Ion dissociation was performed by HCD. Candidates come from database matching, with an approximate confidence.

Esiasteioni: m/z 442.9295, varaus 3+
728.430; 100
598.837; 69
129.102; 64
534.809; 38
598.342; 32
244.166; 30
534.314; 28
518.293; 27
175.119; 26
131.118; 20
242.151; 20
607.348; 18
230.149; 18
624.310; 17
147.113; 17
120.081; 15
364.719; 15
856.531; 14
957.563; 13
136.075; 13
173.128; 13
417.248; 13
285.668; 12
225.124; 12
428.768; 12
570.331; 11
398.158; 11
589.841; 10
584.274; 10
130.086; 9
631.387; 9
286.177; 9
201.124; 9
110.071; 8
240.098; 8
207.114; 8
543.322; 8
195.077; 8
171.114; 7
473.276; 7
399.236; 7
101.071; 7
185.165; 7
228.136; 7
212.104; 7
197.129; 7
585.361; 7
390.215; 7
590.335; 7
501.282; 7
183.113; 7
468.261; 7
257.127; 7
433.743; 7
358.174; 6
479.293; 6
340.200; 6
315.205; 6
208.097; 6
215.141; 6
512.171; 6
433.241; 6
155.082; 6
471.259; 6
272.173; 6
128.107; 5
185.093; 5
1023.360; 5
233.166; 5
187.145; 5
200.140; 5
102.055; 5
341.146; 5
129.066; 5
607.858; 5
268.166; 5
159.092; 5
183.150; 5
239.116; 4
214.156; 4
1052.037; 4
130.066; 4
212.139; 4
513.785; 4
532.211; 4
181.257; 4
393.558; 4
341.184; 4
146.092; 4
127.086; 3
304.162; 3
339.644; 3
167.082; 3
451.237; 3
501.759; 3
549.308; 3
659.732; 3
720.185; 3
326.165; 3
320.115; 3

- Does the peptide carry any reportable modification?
  The answer is no.

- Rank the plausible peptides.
  IQQTKPLTLER
ID confidence: 99%

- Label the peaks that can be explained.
  y1+ 175.119 | y2+ 304.162 | y3+ 417.248 | y4+ 518.293 | y5+ 631.387 | y6+ 728.430 | y6++ 364.719 | y7+ 856.531 | y7++ 428.768 | y8+ 957.563 | y8++ 479.293 | y9++ 543.322 | y10++ 607.348 | b2+ 242.151 | b4+ 471.259 | y3-H2O+ 399.236 | y9-H2O++ 534.314 | y9-NH3++ 534.809 | y10-H2O++ 598.342 | y10-NH3++ 598.837 | b2-NH3+ 225.124 | a2+ 214.156 | internal-LT-CO 187.145 | internal-LT-H2O 197.129 | internal-TK-H2O 212.139 | internal-LT 215.141 | internal-TK 230.149 | internal-QQ 257.127 | internal-QQT 358.174 | immonium Q 101.071 | immonium E 102.055